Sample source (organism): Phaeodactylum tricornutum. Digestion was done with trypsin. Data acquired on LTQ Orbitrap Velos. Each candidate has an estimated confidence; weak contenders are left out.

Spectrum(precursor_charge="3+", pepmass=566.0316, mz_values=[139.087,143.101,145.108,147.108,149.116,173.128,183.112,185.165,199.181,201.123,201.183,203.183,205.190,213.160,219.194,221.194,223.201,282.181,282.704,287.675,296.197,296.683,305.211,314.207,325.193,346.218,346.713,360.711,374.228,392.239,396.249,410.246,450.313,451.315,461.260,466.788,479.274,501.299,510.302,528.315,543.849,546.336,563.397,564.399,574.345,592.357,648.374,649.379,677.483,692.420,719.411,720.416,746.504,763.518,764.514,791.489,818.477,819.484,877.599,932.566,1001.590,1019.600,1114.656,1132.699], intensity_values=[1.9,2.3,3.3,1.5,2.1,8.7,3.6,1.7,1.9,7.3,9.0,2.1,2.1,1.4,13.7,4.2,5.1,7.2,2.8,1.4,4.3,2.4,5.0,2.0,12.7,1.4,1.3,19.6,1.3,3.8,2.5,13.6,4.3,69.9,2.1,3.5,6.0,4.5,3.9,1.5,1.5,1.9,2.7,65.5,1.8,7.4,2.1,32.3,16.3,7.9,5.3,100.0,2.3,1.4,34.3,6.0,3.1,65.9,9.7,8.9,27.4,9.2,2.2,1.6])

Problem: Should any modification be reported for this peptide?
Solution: Yes. Modification list: an iTRAQ 8-plex tag on the N-terminus and an iTRAQ 8-plex tag on K11.

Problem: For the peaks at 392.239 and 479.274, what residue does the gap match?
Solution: gap=87.035; residue=serine (S); residue mass=87.032

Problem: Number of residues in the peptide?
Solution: 11 residues long.

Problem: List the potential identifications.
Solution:
- (itraq8)-SSLGAVLSLLK(itraq8) (confidence 0.99)

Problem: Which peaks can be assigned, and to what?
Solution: [(451.315, "y1"), (564.399, "y2"), (282.704, "y2++"), (677.483, "y3"), (764.514, "y4"), (877.599, "y5"), (392.239, "b1"), (479.274, "b2"), (592.357, "b3"), (649.379, "b4"), (720.416, "b5"), (819.484, "b6"), (932.566, "b7"), (1019.600, "b8"), (746.504, "y4-H2O"), (461.260, "b2-H2O"), (574.345, "b3-H2O"), (1001.590, "b8-H2O"), (692.420, "a5"), (791.489, "a6"), (173.128, "internal SL-CO"), (183.112, "internal SL-H2O"), (185.165, "internal VL-CO"), (201.123, "internal SL"), (213.160, "internal VL"), (296.197, "internal LSL-H2O"), (314.207, "internal LSL"), (305.211, "whole tag")]

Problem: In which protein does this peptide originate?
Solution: Uncharacterized protein (PTTT1_LOCUS16923, A0A8J9TAJ6), residues 20 to 30.

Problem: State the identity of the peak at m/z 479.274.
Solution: The peak at m/z 479.274 comes from b2, that is, the first 2 residues (SS), charge 1+.